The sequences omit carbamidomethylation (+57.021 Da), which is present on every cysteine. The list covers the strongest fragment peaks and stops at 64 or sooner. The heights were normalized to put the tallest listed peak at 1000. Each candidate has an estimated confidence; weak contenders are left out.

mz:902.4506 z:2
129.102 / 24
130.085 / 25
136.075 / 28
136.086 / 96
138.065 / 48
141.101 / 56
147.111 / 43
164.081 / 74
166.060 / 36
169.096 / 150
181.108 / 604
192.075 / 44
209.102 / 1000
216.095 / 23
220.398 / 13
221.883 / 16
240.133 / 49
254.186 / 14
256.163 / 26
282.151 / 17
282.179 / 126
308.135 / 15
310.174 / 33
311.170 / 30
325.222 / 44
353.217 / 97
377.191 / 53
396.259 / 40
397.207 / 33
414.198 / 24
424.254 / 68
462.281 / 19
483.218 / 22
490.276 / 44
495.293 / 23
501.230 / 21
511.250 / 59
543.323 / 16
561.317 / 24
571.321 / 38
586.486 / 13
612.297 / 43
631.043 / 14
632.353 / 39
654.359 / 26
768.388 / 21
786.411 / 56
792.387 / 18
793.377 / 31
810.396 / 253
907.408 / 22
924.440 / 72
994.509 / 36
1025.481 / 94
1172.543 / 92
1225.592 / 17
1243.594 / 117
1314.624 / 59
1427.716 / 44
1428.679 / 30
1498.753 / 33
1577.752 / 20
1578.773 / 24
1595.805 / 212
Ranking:
1. HAPALAAFTNPTTNSYK (very strong)
Theoretical neutral mass: 1802.8951 Da; Mass error: -4.7 ppm; Intensity explained: 84%; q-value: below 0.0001; Organism: Nitrospira moscoviensis; Residues the ladder does not order: H1-A2, P11-T12
Peak labels:
129.102  y1-H2O
130.085  y1-NH3
136.075  Imm-Y
141.101  internal AP-CO
147.111  y1
169.096  internal AP
181.108  a2
209.102  b2
216.095  internal TN
240.133  internal APA
256.163  internal ALA
282.179  internal PAL
310.174  y2
353.217  internal APAL
377.191  b4
397.207  y3
414.198  internal TNPT
424.254  internal PALAA
462.281  a5
490.276  b5
501.230  internal PTTNS
511.250  y4
561.317  b6
571.321  internal PALAAF
612.297  y5
632.353  b7
792.387  y7-H2O
793.377  y7-NH3
810.396  y7
907.408  y8-NH3
924.440  y8
994.509  b10
1025.481  y9
1172.543  y10
1225.592  y11-H2O
1243.594  y11
1314.624  y12
1427.716  y13
1498.753  y14
1578.773  y15-NH3
1595.805  y15

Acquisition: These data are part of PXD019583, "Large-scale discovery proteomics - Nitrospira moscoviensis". The sample is from Nitrospira moscoviensis. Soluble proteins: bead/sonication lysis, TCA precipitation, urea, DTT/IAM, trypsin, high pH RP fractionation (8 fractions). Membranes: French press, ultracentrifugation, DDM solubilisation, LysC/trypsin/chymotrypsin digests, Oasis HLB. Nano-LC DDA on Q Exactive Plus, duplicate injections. Conditions of this sample: run type: fraction series; strain: M-1; genome: NZ_CP011801.1; material: cells; medium: NOB mineral salts medium with nitrite; setting: membrane bioreactor, steady state; extract: soluble protein fraction, high pH reversed-phase fractionated; fraction: high pH fraction 8. The protein sample was treated with trypsin for digestion.